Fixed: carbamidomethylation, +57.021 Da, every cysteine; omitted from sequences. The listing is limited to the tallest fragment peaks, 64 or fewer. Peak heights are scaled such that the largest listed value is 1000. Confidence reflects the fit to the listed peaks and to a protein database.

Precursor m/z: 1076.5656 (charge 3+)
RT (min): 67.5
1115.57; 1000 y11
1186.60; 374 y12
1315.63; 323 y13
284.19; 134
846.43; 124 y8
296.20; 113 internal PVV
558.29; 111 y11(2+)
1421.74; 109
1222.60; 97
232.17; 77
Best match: AVSTMLASQLSSAGLSPVVLEAPTADAAETLAR, weak

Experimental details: organism=Myxococcus xanthus DK 1622. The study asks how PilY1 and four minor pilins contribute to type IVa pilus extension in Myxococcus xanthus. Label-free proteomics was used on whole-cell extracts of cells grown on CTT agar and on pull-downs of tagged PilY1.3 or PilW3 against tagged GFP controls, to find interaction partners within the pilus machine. Digestion was done with trypsin. Tandem mass spectra were obtained on Q Exactive.